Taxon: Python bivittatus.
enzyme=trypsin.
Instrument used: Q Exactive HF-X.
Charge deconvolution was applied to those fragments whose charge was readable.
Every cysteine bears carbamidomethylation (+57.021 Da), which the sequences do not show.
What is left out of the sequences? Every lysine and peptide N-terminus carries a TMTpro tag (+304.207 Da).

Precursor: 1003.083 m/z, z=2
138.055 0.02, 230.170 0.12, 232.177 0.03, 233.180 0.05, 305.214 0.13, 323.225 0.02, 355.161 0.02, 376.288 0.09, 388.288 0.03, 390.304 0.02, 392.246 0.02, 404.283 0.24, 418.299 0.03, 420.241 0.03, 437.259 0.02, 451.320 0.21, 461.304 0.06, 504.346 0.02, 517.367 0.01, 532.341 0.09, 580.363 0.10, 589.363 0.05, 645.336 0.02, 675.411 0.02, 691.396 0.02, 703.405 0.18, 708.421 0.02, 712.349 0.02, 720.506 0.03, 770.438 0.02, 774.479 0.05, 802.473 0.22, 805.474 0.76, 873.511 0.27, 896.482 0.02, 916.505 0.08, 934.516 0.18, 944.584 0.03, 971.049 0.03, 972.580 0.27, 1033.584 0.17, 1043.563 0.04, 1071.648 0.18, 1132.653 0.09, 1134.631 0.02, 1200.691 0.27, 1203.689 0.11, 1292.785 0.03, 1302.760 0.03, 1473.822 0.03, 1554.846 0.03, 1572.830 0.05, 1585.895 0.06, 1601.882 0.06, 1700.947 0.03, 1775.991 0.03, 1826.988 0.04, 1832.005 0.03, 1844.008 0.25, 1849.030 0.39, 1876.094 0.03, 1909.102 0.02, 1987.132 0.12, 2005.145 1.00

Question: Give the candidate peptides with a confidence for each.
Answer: VGAGNVAVVEPQEK (prob. 0.99)

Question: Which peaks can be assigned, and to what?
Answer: 451.32: y1, 580.36: y2, 708.42: y3, 805.47: y4, 934.52: y5, 1033.58: y6, 1132.65: y7, 1203.69: y8, 1302.76: y9, 1473.82: y11, 1601.88: y13, 404.28: b1, 461.30: b2, 532.34: b3, 589.36: b4, 703.41: b5, 802.47: b6, 873.51: b7, 972.58: b8, 1071.65: b9, 1200.69: b10, 1554.85: b13, 691.40: y3-NH3, 916.51: y5-H2O, 376.29: a1, 504.35: a3, 675.41: a5, 774.48: a6, 944.58: a8, 2005.15: prec, 355.16: int. EPQ, 305.21: intact tag

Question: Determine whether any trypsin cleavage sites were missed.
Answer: Missed cleavages: none.

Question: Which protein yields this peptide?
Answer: Sulfide:quinone oxidoreductase, mitochondrial (SQOR, A0A9F2QUP7), residues 66 to 79.